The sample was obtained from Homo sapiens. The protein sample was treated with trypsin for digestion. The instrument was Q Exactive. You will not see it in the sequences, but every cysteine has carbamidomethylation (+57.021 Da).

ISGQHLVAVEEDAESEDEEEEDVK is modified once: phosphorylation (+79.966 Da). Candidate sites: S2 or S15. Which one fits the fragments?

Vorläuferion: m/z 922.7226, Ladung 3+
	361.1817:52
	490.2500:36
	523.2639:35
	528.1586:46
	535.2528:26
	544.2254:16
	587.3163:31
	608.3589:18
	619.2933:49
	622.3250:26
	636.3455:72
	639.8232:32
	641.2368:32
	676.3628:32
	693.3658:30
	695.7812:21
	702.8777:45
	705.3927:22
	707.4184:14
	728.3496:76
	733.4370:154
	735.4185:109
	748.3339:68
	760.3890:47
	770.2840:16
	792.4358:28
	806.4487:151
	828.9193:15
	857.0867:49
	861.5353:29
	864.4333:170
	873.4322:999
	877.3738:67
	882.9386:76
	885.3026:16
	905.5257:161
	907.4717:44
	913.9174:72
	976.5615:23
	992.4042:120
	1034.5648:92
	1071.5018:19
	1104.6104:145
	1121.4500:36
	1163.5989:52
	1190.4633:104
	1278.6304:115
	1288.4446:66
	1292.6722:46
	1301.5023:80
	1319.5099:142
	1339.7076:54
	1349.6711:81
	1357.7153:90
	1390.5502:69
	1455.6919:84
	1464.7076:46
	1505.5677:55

Placement on S15 fits b8 at 806.4487, b9 at 905.5257 and b12 at 1278.6304; placement on S2 does not. The modified site is S15, giving ISGQHLVAVEEDAES(ph)EDEEEEDVK.

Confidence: very high, 99%
Peak assignments: 490.2500 y4, 523.2639 b5, 619.2933 y5, 636.3455 b6, 639.8232 b12(2+), 695.7812 y12-98(2+), 707.4184 a7, 735.4185 b7, 748.3339 y6, 806.4487 b8, 877.3738 y7, 905.5257 b9, 992.4042 y8, 1034.5648 b10, 1121.4500 y9, 1163.5989 b11, 1190.4633 y10-98, 1278.6304 b12, 1288.4446 y10, 1301.5023 b23-18(2+), 1319.5099 y11-98, 1349.6711 b13, 1390.5502 y12-98, 1505.5677 y13-98